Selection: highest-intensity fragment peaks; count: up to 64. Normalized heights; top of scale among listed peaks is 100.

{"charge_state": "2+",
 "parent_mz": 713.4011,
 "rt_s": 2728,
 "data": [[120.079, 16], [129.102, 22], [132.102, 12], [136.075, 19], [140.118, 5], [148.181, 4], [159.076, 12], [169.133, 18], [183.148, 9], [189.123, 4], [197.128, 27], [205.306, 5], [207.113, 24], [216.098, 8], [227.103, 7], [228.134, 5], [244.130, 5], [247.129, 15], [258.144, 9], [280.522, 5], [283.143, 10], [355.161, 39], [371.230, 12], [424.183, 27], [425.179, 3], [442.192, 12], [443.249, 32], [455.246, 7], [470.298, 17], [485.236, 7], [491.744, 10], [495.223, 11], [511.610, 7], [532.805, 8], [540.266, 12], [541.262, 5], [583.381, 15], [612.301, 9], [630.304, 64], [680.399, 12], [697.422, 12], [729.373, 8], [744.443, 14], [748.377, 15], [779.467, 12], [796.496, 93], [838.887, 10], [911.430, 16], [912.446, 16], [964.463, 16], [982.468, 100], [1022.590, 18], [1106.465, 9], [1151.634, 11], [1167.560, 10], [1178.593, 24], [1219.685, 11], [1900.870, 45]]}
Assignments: [(189.123, "y2"), (258.144, "b2"), (355.161, "internal PEQ"), (371.230, "b3"), (442.192, "internal PEQS"), (470.298, "b4"), (583.381, "b5"), (612.301, "y6-H2O"), (630.304, "y6"), (680.399, "b6-NH3"), (697.422, "b6"), (729.373, "y7"), (779.467, "b7-NH3"), (796.496, "b7"), (1022.590, "b9"), (1151.634, "y11-NH3"), (1219.685, "b11-H2O")]
Best candidate: KEIVINVPEQSAV - very strong, 99%
Modified residues: none
Molecular formula: C63H108N16O21
Theoretical neutral mass: 1424.7875 Da
Matched intensity: 36%
Backbone bonds with an ion: 8 of 12
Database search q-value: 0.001
Taxon: Homo sapiens

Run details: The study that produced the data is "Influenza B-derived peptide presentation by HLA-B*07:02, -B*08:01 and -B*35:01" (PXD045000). Origin (species): Homo sapiens. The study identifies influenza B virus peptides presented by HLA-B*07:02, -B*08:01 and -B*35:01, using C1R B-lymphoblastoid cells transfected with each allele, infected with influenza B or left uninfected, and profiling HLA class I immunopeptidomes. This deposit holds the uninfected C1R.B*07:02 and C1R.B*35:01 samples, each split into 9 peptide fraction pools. The sample: strain: C1R.B*07:02; material: B-lymphoblastoid cells; genotype: transfected with HLA-B*07:02; treatment: uninfected; extract: HLA class I peptides immunopurified with W6/32 antibody; fraction: pool 6. No protease step here; the peptides were measured undigested. Which instrument? Q Exactive.